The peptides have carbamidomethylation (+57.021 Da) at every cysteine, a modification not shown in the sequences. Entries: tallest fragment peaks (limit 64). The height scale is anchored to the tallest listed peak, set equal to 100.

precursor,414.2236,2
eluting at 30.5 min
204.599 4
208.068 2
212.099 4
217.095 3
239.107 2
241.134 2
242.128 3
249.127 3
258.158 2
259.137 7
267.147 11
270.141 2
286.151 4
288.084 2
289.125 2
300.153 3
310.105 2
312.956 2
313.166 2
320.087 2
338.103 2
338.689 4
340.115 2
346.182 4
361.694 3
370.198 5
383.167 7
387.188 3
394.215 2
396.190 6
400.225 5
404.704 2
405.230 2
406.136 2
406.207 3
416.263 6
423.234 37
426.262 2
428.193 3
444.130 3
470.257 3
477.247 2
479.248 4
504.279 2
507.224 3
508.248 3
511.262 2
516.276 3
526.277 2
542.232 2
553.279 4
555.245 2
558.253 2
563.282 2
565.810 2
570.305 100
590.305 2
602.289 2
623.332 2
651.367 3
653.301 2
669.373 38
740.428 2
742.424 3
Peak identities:
- y3, 423.234
- y4, 570.305
- y5, 669.373
- y2-H2O, 258.158
- y2-NH3, 259.137
- y3-H2O, 405.230
- y3-NH3, 406.207
- y4-NH3, 553.279
- y5-H2O, 651.367
- int VFF, 394.215
- int FFT, 396.190
Proposed peptide: SAVFFTR
Confidence: 0.90
Modifications: none | Calculated mass: 826.4337 Da | Mass error: -1.3 ppm | Intensity explained: 56% | Bond coverage: 3 of 6 | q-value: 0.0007 | Taxon: Caulobacter vibrioides | Measured neutral mass: 826.433 Da

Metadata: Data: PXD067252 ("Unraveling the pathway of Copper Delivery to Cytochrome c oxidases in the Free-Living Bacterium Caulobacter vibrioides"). Taxonomy: Caulobacter vibrioides NA1000. Recorded for this sample: strain: NA1000; material: whole cells. The peptides come from proteins digested with trypsin. Data acquired on timsTOF Pro.